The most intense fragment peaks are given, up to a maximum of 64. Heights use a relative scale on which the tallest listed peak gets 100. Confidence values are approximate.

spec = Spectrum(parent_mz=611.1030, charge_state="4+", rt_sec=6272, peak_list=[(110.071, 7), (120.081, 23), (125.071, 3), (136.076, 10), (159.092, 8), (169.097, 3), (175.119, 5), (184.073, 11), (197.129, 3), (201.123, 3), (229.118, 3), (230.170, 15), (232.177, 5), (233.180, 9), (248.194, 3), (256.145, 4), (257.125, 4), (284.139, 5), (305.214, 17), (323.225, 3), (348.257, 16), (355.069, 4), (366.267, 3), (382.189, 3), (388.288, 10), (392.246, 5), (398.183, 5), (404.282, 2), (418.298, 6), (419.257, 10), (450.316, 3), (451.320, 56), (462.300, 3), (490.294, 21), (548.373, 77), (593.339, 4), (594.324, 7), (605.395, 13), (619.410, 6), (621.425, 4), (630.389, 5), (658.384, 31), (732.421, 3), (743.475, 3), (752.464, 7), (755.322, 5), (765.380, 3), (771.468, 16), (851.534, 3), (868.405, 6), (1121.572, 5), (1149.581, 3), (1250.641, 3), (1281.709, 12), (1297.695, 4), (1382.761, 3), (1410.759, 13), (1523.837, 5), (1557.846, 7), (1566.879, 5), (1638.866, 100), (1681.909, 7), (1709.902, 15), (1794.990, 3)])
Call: [TMTpro]-NAPAIIFIDELDAIAPK[TMTpro] and a sodium ion in place of a proton (+21.982 Da), position not fixed by the fragments, probability 0.90
Species: Rattus norvegicus
Fragment assignments:
mz,ion
120.08,F immonium
169.10,int AP
201.12,int LD-CO
229.12,int LD
305.21,intact tag
419.26,b1
451.32,y1
462.30,a2
490.29,b2
548.37,y2
619.41,y3
630.39,a4
658.38,b4
743.48,a5
771.47,b5
1281.71,b9
1297.70,y9
1382.76,a10
1410.76,b10
1523.84,b11
1557.85,y11
1638.87,b12
1681.91,a13
1709.90,b13

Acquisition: Biological source: Rattus norvegicus. Experimental condition: material: hippocampus; time: aged (70 weeks old at start); tmt mix: ethanol gavage and water gavage rats; fraction: 17. Protein cleavage by trypsin. What were the spectra measured on? Q Exactive HF.